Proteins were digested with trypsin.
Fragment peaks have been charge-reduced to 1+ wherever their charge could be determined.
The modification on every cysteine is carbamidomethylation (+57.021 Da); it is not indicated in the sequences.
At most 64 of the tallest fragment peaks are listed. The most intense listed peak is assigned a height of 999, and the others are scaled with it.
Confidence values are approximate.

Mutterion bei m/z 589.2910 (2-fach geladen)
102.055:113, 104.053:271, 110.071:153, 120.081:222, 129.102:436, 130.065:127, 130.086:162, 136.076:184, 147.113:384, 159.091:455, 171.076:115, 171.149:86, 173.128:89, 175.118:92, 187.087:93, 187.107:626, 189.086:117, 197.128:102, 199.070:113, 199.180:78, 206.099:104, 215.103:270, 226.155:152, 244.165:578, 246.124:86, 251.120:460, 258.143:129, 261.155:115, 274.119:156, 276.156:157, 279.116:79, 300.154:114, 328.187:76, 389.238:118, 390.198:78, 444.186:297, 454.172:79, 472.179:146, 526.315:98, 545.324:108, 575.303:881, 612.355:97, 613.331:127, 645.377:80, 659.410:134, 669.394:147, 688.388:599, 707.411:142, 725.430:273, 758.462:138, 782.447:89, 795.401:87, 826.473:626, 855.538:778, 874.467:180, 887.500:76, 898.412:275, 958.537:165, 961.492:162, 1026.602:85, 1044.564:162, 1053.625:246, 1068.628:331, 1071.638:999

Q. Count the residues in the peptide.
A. Number of residues: 10.

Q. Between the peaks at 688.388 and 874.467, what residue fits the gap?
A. Observed 186.079, residue mass 186.079, matched to tryptophan (W).

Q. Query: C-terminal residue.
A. K, lysine.

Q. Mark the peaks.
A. a1 = 102.055; y1-18 = 129.102; y1-17 = 130.086; y1 = 147.113; immonium W = 159.091; a2 = 189.086; b2-18 = 199.070; y2-18 = 258.143; y2 = 276.156; int(IGE) = 300.154; y3 = 389.238; b4-18 = 472.179; y5 = 575.303; y6 = 688.388; y7 = 874.467; y8 = 961.492

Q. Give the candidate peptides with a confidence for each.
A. ESSWIGEIEK (99%)

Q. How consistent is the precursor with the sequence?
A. That is an error of +1.0 ppm, since the calculated m/z is 589.2904.

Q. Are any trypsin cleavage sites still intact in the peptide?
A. No missed cleavages.